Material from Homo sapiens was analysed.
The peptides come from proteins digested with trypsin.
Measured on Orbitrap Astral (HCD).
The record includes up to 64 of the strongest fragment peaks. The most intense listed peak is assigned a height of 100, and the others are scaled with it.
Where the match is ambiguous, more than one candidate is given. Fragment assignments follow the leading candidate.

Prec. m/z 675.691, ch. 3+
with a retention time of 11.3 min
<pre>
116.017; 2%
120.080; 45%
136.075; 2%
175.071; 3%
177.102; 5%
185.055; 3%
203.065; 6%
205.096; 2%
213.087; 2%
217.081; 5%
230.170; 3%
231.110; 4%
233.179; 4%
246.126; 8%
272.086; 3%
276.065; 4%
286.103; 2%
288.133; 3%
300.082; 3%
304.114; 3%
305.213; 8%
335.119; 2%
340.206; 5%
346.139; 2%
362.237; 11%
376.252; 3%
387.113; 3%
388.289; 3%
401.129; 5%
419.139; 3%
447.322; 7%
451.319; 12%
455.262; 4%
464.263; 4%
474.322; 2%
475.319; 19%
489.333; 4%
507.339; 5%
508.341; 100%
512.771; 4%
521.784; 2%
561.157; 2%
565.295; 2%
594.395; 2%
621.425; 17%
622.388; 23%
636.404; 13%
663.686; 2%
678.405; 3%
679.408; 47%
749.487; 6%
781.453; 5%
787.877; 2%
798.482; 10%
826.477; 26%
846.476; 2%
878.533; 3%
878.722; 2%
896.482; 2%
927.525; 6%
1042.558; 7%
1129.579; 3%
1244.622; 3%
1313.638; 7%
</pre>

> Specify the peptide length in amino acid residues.
13 residues.

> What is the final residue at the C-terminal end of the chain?
Lysine [K].

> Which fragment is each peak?
120.080 immonium F, 175.071 internal-DS-CO, 177.102 internal-FG-CO, 185.055 internal-DS-H2O, 203.065 internal-DS, 205.096 internal-FG, 217.081 internal-TD, 276.065 internal-DC[+57.0215], 286.103 internal-TDS-H2O, 304.114 internal-TDS, 305.213 whole tag, 362.237 b1, 419.139 internal-TDSD, 447.322 a2, 451.319 y1, 475.319 b2, 508.341 y2, 594.395 a3, 621.425 y3, 622.388 b3, 679.408 b4, 781.453 y4, 798.482 a5, 826.477 b5, 896.482 y5, 927.525 b6, 1042.558 b7, 1129.579 b8

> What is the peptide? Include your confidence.
[+304.2071]-GIFGFTDSDC[+57.0215]IGK[+304.2071], probability 0.99

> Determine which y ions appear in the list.
y1, y2, y3, y4 and y5.

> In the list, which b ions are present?
b1, b2, b3, b4, b5, b6, b7 and b8.